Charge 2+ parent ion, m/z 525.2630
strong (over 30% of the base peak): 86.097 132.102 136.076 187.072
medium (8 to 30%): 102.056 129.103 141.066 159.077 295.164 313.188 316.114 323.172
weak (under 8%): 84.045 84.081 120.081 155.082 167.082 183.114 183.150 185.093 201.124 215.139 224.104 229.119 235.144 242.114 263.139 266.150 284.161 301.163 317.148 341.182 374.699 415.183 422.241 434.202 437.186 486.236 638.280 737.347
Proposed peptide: GEEVGPSVYL, probability 99%
Modifications: none | Molecular formula: C47H72N10O17 | Calculated mass: 1048.5077 Da | Precursor error: +3.6 ppm | Matched intensity: 81% | Backbone bonds with an ion: 5 of 9 | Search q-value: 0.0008 | Protein match: Cytoskeleton-associated protein 5 (CKAP5, Q14008) | Location: 1927-1936 | Stretches of unproven order: G1-E2, G5-V8
Marked peaks:
136.08 Y immonium
187.07 b2
86.10 L/I immonium
132.10 y1
316.11 b3
295.16 y2
159.08 a2
102.06 E immonium
224.10 internal-GPS-H2O
341.18 internal-VGPS
242.11 internal-GPS
266.15 internal-PSV-H2O
155.08 internal-GP
737.35 b8-H2O
167.08 internal-PS-H2O
201.12 internal-EV-CO
638.28 b7-H2O
84.05 E-H2O immonium
185.09 internal-PS
235.14 internal-VY-CO
415.18 b4
229.12 internal-EV
263.14 internal-VY
284.16 internal-PSV

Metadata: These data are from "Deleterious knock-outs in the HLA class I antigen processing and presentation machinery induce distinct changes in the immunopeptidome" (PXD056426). Taxonomy: Homo sapiens. Recorded for this sample: strain: HAP1; material: cultured cells; extract: HLA class I immunopeptides (W6/32 immunoprecipitation). The analysis was done without digesting the sample with a protease. Mass spectrometer Q Exactive HF, fragmentation HCD.